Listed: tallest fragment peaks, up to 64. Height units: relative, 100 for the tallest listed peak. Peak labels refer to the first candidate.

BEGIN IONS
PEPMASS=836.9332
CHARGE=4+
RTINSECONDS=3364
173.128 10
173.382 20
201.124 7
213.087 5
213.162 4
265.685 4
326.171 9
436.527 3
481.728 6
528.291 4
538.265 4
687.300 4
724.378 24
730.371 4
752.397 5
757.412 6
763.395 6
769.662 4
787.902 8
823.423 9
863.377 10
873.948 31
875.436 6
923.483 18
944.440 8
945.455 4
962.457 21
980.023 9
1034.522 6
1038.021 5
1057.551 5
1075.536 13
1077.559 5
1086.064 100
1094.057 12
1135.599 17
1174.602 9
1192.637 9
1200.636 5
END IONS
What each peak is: 787.902 y14^2 | 823.423 y15^2 | 873.948 y16^2 | 923.483 y17^2 | 980.023 y18^2 | 1086.064 y20^2 | 724.378 y20^3 | 1135.599 y21^2 | 201.124 b2 | 863.377 b8 | 962.457 b9 | 1075.536 b10 | 1174.602 b11 | 1077.559 y20-NH3^2 | 944.440 b9-H2O | 173.128 a2 | 213.087 PD internal | 213.162 VI internal | 326.171 PDL internal
Sequence: SIADEVTM[Oxidation]VIVPDLVTAATRPDGTIDLAMWK
Estimated probability: 90%
Other contenders: n/a
Modified residues: oxidation on M8; Elemental formula: C147H242N36O48S2; Calculated mass: 3343.7044 Da; Error: -0.2 ppm; Matched intensity: 72%; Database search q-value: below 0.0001; From protein: Phage tail sheath protein (FEAC_28460, A0A0D8FR14); Residues: 238-268; Taxon: Ferrimicrobium acidiphilum; Termini: one end was not made by the enzyme; Stretches of unproven order: S1-I2, A3-M8, P12-D13, A18-K31

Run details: In terms of species, the sample is from Ferrimicrobium acidiphilum DSM 19497. Sample details: strain: DSM 19497; material: cells. The peptides come from proteins digested with trypsin. Recorded with HCD fragmentation (instrument: Orbitrap Fusion).